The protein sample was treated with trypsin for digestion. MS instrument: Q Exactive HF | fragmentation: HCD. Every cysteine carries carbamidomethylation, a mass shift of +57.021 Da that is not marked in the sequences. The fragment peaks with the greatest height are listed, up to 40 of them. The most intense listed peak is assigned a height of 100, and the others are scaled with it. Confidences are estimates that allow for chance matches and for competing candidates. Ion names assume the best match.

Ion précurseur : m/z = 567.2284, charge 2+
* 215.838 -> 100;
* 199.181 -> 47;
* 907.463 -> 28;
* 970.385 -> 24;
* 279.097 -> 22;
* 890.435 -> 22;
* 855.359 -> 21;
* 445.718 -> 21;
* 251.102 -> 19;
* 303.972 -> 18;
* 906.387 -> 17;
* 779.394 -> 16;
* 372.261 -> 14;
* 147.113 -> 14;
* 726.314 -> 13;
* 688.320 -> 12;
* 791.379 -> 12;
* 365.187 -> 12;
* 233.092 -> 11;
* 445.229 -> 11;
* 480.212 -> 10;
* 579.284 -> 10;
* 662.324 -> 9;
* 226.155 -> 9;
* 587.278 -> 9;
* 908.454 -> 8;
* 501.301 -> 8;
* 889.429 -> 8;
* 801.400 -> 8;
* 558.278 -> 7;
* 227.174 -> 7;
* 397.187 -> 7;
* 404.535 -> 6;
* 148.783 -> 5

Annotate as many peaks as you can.
147.113: y1, 365.187: y3, 480.212: y4, 579.284: y5, 726.314: y6, 855.359: y7, 970.385: y8, 279.097: b2, 906.387: y8-CH4SO, 251.102: a2

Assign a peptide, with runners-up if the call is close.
{"YDEM(+15.99)VDSMK": 0.99}

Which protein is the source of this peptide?
14-3-3 protein epsilon (ywhae1, Q7ZW20), residues 20 to 28.

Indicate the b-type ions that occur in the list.
b2.

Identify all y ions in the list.
y1, y3, y4, y5, y6, y7 and y8.